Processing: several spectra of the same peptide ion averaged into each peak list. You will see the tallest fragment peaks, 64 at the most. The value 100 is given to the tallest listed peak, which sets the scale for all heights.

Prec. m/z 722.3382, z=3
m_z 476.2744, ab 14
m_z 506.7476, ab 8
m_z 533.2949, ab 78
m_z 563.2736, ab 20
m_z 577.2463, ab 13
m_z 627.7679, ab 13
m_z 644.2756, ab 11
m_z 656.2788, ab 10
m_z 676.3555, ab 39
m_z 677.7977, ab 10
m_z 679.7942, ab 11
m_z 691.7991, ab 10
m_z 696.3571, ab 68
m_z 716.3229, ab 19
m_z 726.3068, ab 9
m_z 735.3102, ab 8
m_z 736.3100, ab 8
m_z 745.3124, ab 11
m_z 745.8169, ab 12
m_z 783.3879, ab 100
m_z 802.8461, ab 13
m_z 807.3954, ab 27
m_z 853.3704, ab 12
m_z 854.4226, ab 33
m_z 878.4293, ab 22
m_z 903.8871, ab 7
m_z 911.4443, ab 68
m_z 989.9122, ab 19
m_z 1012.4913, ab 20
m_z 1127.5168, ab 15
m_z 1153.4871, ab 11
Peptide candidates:
* YKDGVIMAC(+57.02)DTGASYGSTLR | 0.99
Share of listed intensity explained: 91%
Annotation: y4+ (476.2744), y5+ (533.2949), y6+ (696.3571), y7+ (783.3879), y8+ (854.4226), y9+ (911.4443), y10+ (1012.4913), y10++ (506.7476), y11+ (1127.5168), y12++ (644.2756), y13++ (679.7942), y14++ (745.3124), b5+ (563.2736), b6+ (676.3555), b7+ (807.3954), b8+ (878.4293), b10+ (1153.4871), b10++ (577.2463), b11++ (627.7679), b12++ (656.2788), b13++ (691.7991), b14++ (735.3102), y14-H2O++ (736.3100), b14-H2O++ (726.3068), precursor-H2O+++ (716.3229), y14++ 13C (745.8169)

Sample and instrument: Species sampled: Zea mays. The fragments were produced by CID.